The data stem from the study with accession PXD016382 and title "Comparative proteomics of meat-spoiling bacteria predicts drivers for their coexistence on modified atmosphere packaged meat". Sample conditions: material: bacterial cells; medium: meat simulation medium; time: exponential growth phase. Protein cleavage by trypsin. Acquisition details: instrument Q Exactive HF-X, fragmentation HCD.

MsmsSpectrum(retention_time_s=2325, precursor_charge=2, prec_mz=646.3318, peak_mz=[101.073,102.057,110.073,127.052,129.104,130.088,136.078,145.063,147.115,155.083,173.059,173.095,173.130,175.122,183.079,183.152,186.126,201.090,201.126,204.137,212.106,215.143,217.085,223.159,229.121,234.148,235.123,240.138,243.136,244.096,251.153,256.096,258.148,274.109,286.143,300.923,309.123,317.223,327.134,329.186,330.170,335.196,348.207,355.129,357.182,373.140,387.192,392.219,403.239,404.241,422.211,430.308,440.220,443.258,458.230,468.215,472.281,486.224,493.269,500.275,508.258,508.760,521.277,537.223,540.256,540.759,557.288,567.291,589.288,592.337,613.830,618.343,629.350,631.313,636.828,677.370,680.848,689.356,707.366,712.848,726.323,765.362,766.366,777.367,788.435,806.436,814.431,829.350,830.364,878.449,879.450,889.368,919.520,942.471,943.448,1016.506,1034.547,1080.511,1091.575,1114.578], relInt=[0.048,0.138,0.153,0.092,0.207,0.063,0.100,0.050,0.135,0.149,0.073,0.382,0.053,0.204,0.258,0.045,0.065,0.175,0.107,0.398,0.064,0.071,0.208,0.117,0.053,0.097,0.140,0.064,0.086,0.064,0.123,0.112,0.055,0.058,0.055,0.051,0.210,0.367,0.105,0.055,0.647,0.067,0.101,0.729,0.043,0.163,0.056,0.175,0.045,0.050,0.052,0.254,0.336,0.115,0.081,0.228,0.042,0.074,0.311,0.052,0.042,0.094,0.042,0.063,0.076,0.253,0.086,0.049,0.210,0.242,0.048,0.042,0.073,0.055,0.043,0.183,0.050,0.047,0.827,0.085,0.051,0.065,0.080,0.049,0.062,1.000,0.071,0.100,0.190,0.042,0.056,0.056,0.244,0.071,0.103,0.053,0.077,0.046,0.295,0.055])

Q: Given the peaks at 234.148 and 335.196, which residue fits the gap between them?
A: The spacing comes out at 101.048. That corresponds to threonine (T), residue mass 101.048.

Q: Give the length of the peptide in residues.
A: Number of residues: 13.

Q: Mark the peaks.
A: {"147.115": "y1 +K", "234.148": "y2 +S", "335.196": "y3 +T", "392.219": "y4 +G", "493.269": "y5 +T", "592.337": "y6 +V", "707.366": "y7 +D", "806.436": "y8 +V", "919.520": "y9 +I", "1034.547": "y10 +D", "1091.575": "y11 +G", "201.090": "b2 +EA", "373.140": "b4 +GD", "486.224": "b5 +I", "129.104": "y1-H2O", "130.088": "y1-NH3", "689.356": "y7-H2O", "183.079": "b2-H2O", "355.129": "b4-H2O", "468.215": "b5-H2O", "102.057": "a1", "173.095": "a2", "458.230": "a5", "145.063": "int. GD-CO", "173.059": "int. GD", "173.130": "int. VT-CO", "201.126": "int. VT", "229.121": "int. DI", "240.138": "int. VTG-H2O", "244.096": "int. AGD", "258.148": "int. VTG", "286.143": "int. GDI", "357.182": "int. AGDI"}

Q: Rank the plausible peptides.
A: EAGDIVDVTGTSK [0.99]

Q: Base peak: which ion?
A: m/z 806.436 is due to y8, that is, the last 8 residues (VDVTGTSK), charge 1+.

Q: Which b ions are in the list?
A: b2, b4 and b5.

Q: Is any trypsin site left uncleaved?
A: None.